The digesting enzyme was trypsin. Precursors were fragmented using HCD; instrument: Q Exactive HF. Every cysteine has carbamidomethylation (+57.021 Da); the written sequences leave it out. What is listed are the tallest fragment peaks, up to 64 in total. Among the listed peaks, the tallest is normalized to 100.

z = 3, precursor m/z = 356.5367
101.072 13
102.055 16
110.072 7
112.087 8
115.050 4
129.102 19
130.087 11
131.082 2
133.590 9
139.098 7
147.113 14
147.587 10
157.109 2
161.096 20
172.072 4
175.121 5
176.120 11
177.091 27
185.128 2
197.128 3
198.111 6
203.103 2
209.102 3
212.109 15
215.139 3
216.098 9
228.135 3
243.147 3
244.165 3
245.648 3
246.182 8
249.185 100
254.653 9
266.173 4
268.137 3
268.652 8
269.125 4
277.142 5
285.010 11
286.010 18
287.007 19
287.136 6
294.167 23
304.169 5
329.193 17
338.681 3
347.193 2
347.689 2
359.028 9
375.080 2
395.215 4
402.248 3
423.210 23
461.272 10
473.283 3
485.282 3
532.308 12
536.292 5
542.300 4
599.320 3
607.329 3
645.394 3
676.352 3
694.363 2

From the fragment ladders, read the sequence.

With m/z 356.5367 and charge 3+, the precursor has a neutral mass of 1066.588 Da.

Reading the y ions from the C-terminus, with water plus a proton (19.018) as the start:
y1 147.113: +128.095 = K
y2 246.182: +99.069 = V
y4 461.272: +215.090 = a gap that could be N + T, or Q + S
y5 532.308: +71.036 = A
y6 645.394: +113.086 = L/I
Remaining mass between the last y ion and MH+: 422.20 = an unresolved gap

b-ion series, N-terminus onward, starting at 1.007 (a proton):
b2 294.167: +293.160 = a gap that could be H + R
b3 423.210: +129.043 = E
b4 536.292: +113.082 = L/I
b5 607.329: +71.037 = A
b6 694.363: +87.034 = S
What remains between the final b ion and the whole peptide (MH+, less water)? 355.22 = an unresolved gap

The complement of y 246.182 lies 128.06 from b 694.363: Q

From these steps alone: [293.160]ELASQVK. Mass does not tell L from I, so L stands for either.

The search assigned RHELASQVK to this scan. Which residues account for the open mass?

293.160: RH, 293.160 by calculation
Whole peptide: calculated 1066.588 Da, measured 1066.588.

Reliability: 0.99
Peaks accounted for:
b2: 294.17
b3: 423.21
y1-H2O: 129.10
imm(E): 102.06
b3 2+: 212.11
y1: 147.11
imm(Q): 101.07
y5: 532.31
y1-NH3: 130.09
y4: 461.27
b2 2+: 147.59
y2: 246.18
imm(R-NH3): 112.09
b4 2+: 268.65
imm(H): 110.07
internal ASQ: 287.14
b2-NH3: 277.14
b5 2+: 304.17
b4: 536.29
a2: 266.17
a3: 395.22
internal ASQ-H2O: 269.13
b6-H2O 2+: 338.68
b6-H2O: 676.35
y6: 645.39
b5: 607.33
b6 2+: 347.69
b3-H2O 2+: 203.10
b6: 694.36